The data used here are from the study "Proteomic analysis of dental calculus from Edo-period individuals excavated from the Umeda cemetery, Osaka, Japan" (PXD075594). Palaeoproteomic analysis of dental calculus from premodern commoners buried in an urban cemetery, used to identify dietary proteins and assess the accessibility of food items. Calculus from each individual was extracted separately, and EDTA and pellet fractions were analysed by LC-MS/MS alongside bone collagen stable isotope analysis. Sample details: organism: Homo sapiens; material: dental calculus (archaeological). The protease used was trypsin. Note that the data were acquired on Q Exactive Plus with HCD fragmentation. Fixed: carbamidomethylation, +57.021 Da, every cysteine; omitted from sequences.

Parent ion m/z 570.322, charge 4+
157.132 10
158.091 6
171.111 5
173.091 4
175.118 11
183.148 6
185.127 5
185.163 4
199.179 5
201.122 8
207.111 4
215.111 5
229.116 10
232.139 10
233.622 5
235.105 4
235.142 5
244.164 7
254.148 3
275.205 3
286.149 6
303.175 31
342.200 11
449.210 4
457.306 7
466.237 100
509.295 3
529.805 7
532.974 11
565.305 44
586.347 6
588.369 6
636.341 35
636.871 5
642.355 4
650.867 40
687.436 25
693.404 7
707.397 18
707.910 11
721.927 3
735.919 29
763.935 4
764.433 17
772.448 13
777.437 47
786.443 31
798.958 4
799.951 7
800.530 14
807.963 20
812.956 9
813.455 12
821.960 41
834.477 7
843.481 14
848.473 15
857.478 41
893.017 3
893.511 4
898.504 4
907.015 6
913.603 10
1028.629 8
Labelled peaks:
y1-NH3 158.091
internal LG 171.111
internal TA 173.091
y1 175.118
internal YA-CO 207.111
y2-NH3 215.111
y2 232.139
y4²⁺ 233.622
internal YA 235.105
y3-NH3 286.149
y3 303.175
y4-NH3 449.210
y4 466.237
b8²⁺ 529.805
y5 565.305
b9²⁺ 586.347
y6 636.341
b10-NH3²⁺ 642.355
b10²⁺ 650.867
b12²⁺ 735.919
b13-H2O²⁺ 777.437
b13²⁺ 786.443
b14-H2O²⁺ 812.956
b14-NH3²⁺ 813.455
b14²⁺ 821.960
b15-H2O²⁺ 848.473
b15²⁺ 857.478
b16-NH3²⁺ 898.504
b16²⁺ 907.015
Putative peptide: YNRLLRIELELGTAAVYAGR (very high)
Chemical formula: C102H168N30O29; Monoisotopic mass: 2277.2593 Da; Backbone bonds with an ion: 11 of 19; Measured neutral mass: 2277.259 Da; Order taken from the database: Y1-E8, L11-G12